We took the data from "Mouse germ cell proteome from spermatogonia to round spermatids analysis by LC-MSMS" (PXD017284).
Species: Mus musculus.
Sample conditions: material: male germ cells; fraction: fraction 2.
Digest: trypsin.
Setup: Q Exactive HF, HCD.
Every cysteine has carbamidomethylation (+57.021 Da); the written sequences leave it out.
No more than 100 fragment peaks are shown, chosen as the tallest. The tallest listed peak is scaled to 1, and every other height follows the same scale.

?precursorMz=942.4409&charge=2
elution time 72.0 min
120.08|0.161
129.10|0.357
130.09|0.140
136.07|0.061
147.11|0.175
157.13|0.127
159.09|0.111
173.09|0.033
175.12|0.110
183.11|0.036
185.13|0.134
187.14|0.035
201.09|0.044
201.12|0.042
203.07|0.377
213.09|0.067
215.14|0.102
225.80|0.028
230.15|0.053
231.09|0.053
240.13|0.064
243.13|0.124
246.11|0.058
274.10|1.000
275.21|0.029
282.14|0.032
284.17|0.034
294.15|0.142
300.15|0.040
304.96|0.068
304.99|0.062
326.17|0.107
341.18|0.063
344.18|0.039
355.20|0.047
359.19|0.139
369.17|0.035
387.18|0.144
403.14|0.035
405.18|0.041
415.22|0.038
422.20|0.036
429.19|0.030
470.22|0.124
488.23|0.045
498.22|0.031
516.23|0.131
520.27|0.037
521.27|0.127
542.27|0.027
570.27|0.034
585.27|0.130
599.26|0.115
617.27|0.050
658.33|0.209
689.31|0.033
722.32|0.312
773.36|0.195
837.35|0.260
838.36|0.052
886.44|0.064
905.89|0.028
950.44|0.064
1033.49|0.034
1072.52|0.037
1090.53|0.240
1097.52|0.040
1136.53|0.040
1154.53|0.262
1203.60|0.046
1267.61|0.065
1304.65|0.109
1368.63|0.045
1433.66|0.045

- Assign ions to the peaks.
  147.11 y(1) +K | 294.15 y(2) +M(+15.99) | 422.20 y(3) +Q | 585.27 y(4) +Y | 722.32 y(5) +H | 837.35 y(6) +N(+0.98) | 950.44 y(7) +L | 1154.53 y(9) +GF | 1267.61 y(10) +L | 203.07 b(2) +SD | 274.10 b(3) +A | 387.18 b(4) +L | 516.23 b(5) +E | 617.27 b(6) +T | 129.10 y(1)-H2O | 130.09 y(1)-NH3 | 230.15 y(2)-CH4SO | 405.18 y(3)-NH3 | 521.27 y(4)-CH4SO | 658.33 y(5)-CH4SO | 773.36 y(6)-CH4SO | 886.44 y(7)-CH4SO | 1203.60 y(10)-CH4SO | 369.17 b(4)-H2O | 599.26 b(6)-H2O | 246.11 a(3) | 359.19 a(4) | 488.23 a(5) | 157.13 internal AL-CO | 185.13 internal AL | 187.14 internal TL-CO | 213.09 internal ET-H2O | 215.14 internal TL | 231.09 internal ET | 243.13 internal LE | 300.15 internal DAL | 326.17 internal LET-H2O | 344.18 internal LET | 415.22 internal ALET | 429.19 internal DALE | 120.08 imm. F | 136.07 imm. Y

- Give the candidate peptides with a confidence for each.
  SDALETLGFLN(+0.98)HYQM(+15.99)K (very high)

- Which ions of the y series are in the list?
  y1, y2, y3, y4, y5, y6, y7, y9 and y10.